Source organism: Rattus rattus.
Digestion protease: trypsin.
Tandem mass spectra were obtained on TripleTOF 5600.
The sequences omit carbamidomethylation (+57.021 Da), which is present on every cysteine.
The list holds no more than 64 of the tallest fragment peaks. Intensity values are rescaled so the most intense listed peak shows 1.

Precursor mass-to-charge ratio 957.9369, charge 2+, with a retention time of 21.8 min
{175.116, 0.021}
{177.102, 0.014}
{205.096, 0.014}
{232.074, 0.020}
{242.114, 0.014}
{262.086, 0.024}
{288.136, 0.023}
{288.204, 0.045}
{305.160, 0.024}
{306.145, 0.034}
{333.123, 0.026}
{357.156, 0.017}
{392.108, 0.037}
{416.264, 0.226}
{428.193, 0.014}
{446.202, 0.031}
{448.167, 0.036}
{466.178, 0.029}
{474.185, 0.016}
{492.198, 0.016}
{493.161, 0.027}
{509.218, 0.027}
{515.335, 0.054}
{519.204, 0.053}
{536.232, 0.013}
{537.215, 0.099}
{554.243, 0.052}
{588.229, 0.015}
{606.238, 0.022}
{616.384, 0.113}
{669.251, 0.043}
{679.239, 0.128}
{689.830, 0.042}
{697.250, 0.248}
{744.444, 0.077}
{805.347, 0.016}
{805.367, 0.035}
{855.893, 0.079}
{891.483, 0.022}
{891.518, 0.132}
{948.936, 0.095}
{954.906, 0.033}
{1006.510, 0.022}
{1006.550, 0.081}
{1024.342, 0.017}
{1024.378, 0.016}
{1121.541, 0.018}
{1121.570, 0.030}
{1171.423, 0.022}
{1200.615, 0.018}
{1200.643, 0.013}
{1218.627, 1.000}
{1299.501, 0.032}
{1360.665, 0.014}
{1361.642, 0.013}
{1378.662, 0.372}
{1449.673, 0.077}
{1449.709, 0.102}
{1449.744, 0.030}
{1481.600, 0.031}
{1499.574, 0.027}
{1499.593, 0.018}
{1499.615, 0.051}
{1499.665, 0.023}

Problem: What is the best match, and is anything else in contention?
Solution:
* GFTCACPDDFQTVQLR (firm, 99%)

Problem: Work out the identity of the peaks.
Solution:
175.116	y_1+
177.102	a_2+
205.096	b_2+
262.086	TC internal
288.136	b_3-H2O+
288.204	y_2+
306.145	b_3+
333.123	TCA internal
392.108	CAC internal
416.264	y_3+
448.167	b_4-H2O+
466.178	b_4+
493.161	TCAC internal
515.335	y_4+
519.204	b_5-H2O+
537.215	b_5+
616.384	y_5+
669.251	a_6+
679.239	b_6-H2O+
689.830	y_11++
697.250	b_6+
744.444	y_6+
805.367	y_13++
855.893	y_14++
891.518	y_7+
948.936	precursor-H2O++
1006.550	y_8+
1024.342	b_9+
1121.570	y_9+
1171.423	b_10+
1200.615	y_10-H2O+
1218.627	y_10+
1299.501	b_11+
1360.665	y_11-H2O+
1361.642	y_11-NH3+
1378.662	y_11+
1449.673	y_12+
1481.600	b_13-H2O+
1499.593	b_13+

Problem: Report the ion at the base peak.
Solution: m/z 1218.627 corresponds to y_10+, i.e. the last 10 residues (PDDFQTVQLR), charge 1+.

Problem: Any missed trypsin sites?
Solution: No site was missed.

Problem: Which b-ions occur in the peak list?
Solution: b2, b3, b4, b5, b6, b9, b10, b11 and b13.

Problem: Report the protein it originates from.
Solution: Low-density lipoprotein receptor-related protein 2 (Lrp2, P98158, Rattus norvegicus), residues 3490 to 3505; it is shared, with other genes numbering 1.